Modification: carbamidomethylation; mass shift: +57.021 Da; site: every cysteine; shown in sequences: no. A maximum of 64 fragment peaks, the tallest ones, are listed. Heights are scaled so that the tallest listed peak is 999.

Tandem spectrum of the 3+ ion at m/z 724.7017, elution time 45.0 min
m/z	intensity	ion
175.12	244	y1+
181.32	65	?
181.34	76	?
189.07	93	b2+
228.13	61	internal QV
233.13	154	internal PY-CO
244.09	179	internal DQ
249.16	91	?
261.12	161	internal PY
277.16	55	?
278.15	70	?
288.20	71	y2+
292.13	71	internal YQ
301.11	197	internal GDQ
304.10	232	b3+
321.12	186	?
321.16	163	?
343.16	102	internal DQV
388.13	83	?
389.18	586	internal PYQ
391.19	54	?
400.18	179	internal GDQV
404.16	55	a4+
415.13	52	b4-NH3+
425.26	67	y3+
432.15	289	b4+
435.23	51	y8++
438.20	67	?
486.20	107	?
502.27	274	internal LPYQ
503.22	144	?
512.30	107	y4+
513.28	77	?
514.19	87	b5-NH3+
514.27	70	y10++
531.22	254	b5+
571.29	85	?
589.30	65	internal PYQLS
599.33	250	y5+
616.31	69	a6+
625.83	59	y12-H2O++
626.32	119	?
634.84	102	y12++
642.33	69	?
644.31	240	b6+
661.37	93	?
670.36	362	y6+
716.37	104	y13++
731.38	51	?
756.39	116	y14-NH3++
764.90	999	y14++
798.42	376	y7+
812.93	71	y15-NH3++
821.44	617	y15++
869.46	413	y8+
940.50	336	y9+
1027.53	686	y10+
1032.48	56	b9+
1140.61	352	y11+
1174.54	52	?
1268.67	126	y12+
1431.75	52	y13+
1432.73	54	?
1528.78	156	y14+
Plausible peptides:
1. MGDQVLPYQLSAAQASSHLR (confidence 99%)
PTMs: none | Chemical formula: C93H150N28O30S | Mass error: +1.8 ppm | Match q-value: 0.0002 | Protein match: Pyruvate kinase (PSYICH_LOCUS8214, A0A9P0GF63) | Protein positions: 63-82 | Measured neutral mass: 2171.083 Da | Stretches of unproven order: M1-G2

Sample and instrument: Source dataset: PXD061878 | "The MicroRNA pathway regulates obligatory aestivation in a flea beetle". Sample origin: Psylliodes chrysocephalus. Sample conditions: material: whole body, adult females (pool of 4). Proteolysis: trypsin. Fragmentation by HCD; spectra measured on Q Exactive.